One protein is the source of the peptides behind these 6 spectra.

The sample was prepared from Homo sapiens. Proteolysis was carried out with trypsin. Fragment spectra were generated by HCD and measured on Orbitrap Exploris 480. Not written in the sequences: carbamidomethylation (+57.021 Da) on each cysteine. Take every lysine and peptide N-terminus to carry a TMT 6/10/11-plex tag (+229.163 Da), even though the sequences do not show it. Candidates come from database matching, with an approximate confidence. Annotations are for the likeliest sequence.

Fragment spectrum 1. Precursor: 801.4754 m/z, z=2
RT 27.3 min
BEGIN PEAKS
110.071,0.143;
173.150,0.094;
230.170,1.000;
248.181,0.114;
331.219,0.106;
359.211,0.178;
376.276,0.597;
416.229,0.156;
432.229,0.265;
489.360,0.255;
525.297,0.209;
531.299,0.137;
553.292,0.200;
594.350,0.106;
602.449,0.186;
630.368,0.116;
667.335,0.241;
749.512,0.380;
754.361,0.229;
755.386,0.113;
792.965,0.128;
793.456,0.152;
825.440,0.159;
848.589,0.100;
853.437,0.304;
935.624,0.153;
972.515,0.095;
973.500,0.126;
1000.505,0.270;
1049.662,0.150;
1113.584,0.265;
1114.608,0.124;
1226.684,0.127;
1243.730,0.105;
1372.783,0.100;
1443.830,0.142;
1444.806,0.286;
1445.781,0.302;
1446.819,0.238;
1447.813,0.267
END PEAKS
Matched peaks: {"cleaved tag": 230.170, "y1": 376.276, "y4": 749.512, "b6": 853.437, "b7": 1000.505, "b8": 1113.584, "y2": 489.360, "b4": 667.335, "b5": 754.361, "a3": 525.297, "b3": 553.292, "y3": 602.449, "b1": 359.211, "a6": 825.440, "b2": 416.229, "y6": 935.624, "y7": 1049.662, "imm(H)": 110.071, "prec-NH3 2+": 792.965, "b9": 1226.684, "a1": 331.219, "y9": 1243.730, "y5": 848.589, "a7": 972.515}
Match: Q(deam)GHNSVFLIK 99%

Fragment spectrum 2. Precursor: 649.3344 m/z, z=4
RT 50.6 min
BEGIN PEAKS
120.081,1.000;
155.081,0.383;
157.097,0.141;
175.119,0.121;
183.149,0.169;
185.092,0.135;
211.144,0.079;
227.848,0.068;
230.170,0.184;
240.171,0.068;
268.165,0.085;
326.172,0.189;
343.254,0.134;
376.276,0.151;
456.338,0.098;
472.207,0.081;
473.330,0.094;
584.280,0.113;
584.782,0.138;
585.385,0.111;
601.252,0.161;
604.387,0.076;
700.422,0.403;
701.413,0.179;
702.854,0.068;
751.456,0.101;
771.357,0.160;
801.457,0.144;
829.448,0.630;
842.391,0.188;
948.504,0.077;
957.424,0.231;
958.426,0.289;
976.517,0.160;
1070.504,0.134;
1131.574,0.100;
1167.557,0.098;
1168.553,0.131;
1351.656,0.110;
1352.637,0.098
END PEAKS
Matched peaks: {"imm(F)": 120.081, "b5": 829.448, "int PG": 155.081, "y8": 957.424, "int PLD": 326.172, "y7": 842.391, "cleaved tag": 230.170, "int IP-CO": 183.149, "y4": 601.252, "b6": 976.517, "y6": 771.357, "a5": 801.457, "int PS-CO": 157.097, "y10 2+ M+1": 584.782, "int PS": 185.092, "y9": 1070.504, "b1": 343.254, "y10 M+1": 1168.553, "y1": 175.119, "y10 2+": 584.280, "b3": 585.385, "y12": 1351.656, "y10": 1167.557, "b2": 456.338, "int PGI": 268.165, "y3": 472.207, "int IP": 211.144}
Match: LLQ(deam)DEFPGIPSPLDAAVECHR 98%

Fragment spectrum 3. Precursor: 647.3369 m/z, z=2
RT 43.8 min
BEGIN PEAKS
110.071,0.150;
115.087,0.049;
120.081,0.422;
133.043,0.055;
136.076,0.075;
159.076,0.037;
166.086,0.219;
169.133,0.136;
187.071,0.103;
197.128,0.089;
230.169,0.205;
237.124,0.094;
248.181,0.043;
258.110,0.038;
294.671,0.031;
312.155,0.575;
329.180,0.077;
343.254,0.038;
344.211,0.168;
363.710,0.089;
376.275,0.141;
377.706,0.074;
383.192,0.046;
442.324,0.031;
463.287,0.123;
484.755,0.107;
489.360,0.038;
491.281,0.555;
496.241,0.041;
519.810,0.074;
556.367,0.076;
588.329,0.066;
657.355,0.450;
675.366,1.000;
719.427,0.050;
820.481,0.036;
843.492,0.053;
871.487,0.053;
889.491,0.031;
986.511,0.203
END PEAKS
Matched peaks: {"b4": 675.366, "int PVD": 312.155, "b2": 491.281, "b4-H2O": 657.355, "imm(F)": 120.081, "y1": 166.086, "cleaved tag": 230.169, "b7": 986.511, "b1": 344.211, "int PV-CO": 169.133, "a2": 463.287, "int DA": 187.071, "y2": 237.124, "int PV": 197.128, "b3": 588.329, "a6": 843.492, "b6": 871.487, "int PVDA": 383.192, "int PSPVD": 496.241, "int DAA": 258.110, "int DA-CO": 159.076}
Match: NFPSPVDAAF 99%

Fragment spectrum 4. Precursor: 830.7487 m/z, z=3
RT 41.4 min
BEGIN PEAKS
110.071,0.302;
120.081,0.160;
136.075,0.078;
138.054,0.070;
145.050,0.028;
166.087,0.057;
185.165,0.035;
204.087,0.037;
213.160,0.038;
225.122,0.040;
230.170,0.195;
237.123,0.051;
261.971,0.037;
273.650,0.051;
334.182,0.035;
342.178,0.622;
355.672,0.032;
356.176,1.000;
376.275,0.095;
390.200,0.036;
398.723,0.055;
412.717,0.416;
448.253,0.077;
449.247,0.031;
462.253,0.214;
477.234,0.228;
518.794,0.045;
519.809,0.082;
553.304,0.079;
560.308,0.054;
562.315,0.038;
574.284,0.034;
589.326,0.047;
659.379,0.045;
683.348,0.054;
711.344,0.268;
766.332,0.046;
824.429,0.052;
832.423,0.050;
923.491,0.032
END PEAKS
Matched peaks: {"b4 2+": 356.176, "b5 2+": 412.717, "imm(H)": 110.071, "b4": 711.344, "b2": 477.234, "b6 2+": 462.253, "cleaved tag": 230.170, "imm(F)": 120.081, "b8-H2O 2+": 553.304, "imm(Y)": 136.075, "y1": 166.087, "a4": 683.348, "b5": 824.429, "y2": 237.123, "b7 2+": 518.794, "int LV": 213.160, "b8 2+": 562.315, "b1": 390.200, "int LV-CO": 185.165, "b3": 574.284, "b6": 923.491}
Match: CSPHLVLSALTSDNHGATYAF 99%

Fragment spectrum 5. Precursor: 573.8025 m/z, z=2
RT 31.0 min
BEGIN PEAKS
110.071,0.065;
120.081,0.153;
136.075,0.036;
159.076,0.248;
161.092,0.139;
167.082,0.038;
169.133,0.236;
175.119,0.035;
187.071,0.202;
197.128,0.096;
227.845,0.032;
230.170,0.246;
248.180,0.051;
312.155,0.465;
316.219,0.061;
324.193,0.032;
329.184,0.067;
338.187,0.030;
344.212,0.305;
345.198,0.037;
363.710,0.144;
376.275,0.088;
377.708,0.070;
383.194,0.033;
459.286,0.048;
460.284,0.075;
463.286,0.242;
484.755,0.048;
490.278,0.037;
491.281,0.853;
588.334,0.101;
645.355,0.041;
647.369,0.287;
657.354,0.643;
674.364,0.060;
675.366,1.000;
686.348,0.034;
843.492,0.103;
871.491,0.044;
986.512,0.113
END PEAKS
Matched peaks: {"b4": 675.366, "b2": 491.281, "b4-H2O": 657.354, "int PVD": 312.155, "b1": 344.212, "a4": 647.369, "int DA-CO": 159.076, "cleaved tag": 230.170, "a2": 463.286, "int PV-CO": 169.133, "int DA": 187.071, "imm(F)": 120.081, "y2": 161.092, "b7": 986.512, "a6": 843.492, "b3": 588.334, "int PV": 197.128, "a1": 316.219, "b6": 871.491, "int PVDA": 383.194}
Match: NFPSPVDAA 99%

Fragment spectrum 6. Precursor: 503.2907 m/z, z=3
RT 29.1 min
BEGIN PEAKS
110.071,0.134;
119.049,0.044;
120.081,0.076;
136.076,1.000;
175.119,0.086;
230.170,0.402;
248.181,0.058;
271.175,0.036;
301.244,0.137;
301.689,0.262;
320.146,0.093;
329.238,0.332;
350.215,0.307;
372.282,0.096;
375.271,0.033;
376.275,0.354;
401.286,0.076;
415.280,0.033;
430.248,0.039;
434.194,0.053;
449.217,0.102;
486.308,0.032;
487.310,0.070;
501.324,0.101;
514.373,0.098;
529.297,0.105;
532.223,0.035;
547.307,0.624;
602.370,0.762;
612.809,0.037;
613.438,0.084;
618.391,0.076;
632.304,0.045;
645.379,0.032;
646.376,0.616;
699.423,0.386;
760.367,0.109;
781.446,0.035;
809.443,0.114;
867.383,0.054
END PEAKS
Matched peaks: {"imm(Y)": 136.076, "y3": 602.370, "b2": 547.307, "b3": 646.376, "cleaved tag": 230.170, "y4": 699.423, "y1": 376.275, "b1": 329.238, "y4 2+": 350.215, "y3 2+": 301.689, "a1": 301.244, "b4": 809.443, "b2-H2O": 529.297, "y2-H2O": 487.310, "a4": 781.446}
Match: VW(diox)VYPPEK 90%

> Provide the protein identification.
Hemopexin (HPX, P02790).

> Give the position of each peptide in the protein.
NFPSPVDAA (92-100), NFPSPVDAAF (92-101), QGHNSVFLIK (103-112), VWVYPPEK (116-123), LLQDEFPGIPSPLDAAVECHR (131-151), CSPHLVLSALTSDNHGATYAF (257-277).

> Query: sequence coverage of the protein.
70 of its 462 residues (15%).